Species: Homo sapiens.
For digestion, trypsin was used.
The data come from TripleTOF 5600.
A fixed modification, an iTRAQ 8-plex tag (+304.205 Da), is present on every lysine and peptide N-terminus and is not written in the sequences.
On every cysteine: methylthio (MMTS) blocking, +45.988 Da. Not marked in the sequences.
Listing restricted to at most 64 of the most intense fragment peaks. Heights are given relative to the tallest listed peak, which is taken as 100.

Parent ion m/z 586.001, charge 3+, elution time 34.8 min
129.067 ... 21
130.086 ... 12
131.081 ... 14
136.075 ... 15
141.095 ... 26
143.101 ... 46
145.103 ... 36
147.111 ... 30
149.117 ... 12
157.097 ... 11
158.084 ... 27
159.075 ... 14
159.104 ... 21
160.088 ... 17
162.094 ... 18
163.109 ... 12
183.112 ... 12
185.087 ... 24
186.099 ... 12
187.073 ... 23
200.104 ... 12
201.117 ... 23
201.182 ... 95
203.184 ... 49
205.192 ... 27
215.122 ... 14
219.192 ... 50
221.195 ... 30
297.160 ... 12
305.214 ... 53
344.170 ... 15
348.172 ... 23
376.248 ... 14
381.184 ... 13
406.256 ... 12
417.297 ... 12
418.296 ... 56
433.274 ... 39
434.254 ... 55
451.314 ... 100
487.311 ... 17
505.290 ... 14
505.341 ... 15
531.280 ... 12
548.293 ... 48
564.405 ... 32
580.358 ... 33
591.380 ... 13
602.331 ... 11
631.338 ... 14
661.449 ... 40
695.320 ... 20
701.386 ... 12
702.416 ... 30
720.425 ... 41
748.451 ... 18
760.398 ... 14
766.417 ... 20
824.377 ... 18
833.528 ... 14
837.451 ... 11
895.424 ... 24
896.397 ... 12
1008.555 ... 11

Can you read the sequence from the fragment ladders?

The precursor ion (m/z 586.001, charge 3+) has a neutral mass of 1754.981 Da.

y series, read from the C-terminus, starting from water plus a proton (19.018):
y1 451.314: +432.296 = K(+304.21)
y2 564.405: +113.091 = L/I
y3 661.449: +97.044 = P
From the end of the y ladder to the whole peptide (MH+): 1094.54 = an unread stretch

Here is the b series, read from the N-terminus and starting from a proton (1.007):
b1 434.254: +433.247 = E with the terminal +304.21
b2 548.293: +114.039 = N
b3 695.320: +147.027 = M(+15.99)
b4 824.377: +129.057 = E
b5 895.424: +71.047 = A

Across the two ladders, b 895.424 to the complement of y 661.449: 200.12 = a gap, perhaps L/I + S, or T + V

Together the steps give ENM(ox)EA[gap 200.12]PLK, with each open stretch written as its mass. Leu and Ile weigh the same, so both are written L.

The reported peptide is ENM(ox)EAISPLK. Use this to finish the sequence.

IS weighs 200.116, for the gap of 200.12.
The peptide's calculated mass is 1754.970 Da.

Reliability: good
Peak labels:
- a1, 406.256
- b1, 434.254
- y1, 451.314
- b2-NH3, 531.280
- b2, 548.293
- y2, 564.405
- y3, 661.449
- b3, 695.320
- b4, 824.377
- b5, 895.424